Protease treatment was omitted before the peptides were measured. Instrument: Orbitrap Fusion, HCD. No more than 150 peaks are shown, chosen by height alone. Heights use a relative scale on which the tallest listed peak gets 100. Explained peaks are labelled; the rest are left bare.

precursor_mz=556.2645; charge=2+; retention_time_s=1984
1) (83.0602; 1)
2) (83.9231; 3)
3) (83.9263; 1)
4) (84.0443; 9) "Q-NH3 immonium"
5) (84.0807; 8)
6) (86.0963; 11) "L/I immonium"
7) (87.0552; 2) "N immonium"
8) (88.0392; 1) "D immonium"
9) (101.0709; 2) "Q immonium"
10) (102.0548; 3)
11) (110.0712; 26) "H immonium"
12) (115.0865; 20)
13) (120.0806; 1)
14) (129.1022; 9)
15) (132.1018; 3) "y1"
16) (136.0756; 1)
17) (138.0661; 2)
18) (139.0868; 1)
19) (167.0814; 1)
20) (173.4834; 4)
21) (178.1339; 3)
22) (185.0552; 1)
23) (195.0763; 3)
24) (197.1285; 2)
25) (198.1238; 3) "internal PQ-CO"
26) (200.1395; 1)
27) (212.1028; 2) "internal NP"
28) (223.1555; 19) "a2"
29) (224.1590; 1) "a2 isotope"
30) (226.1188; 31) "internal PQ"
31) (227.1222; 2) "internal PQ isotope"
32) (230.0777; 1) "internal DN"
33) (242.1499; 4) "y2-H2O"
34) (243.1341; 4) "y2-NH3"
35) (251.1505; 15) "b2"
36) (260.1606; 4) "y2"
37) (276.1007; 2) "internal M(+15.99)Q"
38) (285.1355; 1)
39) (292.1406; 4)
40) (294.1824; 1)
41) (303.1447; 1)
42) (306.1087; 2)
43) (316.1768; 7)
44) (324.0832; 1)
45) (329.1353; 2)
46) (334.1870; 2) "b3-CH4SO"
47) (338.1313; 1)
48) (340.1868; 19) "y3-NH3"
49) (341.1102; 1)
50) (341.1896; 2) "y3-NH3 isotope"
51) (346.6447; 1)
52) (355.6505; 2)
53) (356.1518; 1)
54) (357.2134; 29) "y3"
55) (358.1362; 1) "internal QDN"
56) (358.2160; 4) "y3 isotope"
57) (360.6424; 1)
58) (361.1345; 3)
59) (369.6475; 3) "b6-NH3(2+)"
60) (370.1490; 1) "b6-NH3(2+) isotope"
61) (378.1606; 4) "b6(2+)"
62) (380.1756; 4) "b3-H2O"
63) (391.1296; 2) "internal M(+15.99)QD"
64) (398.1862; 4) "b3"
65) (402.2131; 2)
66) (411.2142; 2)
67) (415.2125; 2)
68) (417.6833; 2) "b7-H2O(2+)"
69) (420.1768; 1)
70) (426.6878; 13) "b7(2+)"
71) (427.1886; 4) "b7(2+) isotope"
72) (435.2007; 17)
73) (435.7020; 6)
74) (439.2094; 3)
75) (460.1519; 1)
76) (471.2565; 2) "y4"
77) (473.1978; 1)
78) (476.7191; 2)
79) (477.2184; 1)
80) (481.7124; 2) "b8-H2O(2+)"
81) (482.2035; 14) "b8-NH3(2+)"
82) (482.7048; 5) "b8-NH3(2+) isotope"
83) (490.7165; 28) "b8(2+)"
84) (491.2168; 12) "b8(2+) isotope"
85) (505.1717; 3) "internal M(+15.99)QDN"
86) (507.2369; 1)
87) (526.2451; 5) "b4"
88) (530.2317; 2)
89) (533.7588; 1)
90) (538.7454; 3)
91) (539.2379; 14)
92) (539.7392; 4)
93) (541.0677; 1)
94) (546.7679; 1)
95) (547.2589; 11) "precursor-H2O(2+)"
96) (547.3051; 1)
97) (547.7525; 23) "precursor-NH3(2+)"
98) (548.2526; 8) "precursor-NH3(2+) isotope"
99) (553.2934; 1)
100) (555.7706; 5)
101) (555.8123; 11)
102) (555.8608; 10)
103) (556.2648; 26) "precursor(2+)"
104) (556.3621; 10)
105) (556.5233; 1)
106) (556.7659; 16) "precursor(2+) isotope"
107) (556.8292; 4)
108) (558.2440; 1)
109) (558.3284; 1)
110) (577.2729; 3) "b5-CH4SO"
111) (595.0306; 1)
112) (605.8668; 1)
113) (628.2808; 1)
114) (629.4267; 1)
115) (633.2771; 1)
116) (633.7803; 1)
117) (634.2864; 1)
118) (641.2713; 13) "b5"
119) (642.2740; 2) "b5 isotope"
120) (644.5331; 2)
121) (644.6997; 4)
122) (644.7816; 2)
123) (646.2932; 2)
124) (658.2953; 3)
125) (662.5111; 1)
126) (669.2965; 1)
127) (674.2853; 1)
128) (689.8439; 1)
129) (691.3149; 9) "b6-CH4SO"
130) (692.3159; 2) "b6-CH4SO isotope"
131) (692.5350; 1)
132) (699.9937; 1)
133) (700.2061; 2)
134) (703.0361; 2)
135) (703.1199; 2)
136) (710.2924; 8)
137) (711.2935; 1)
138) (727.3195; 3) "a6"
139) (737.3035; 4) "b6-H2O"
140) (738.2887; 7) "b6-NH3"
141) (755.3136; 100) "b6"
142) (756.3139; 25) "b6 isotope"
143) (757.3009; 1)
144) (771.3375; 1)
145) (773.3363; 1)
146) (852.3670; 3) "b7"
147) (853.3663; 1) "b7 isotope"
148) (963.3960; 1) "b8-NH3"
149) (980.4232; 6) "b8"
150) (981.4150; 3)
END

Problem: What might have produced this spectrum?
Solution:
#1 HIM(+15.99)QDNPQL (confidence 0.99)

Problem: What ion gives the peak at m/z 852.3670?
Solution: m/z 852.3670, ion b7, the first 7 residues (HIMQDNP), charge 1+.

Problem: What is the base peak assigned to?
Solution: The identity of the m/z 755.3136 peak is b6: the first 6 residues (HIMQDN), charge 1+.

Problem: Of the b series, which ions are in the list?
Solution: b2, b3, b4, b5, b6, b7 and b8.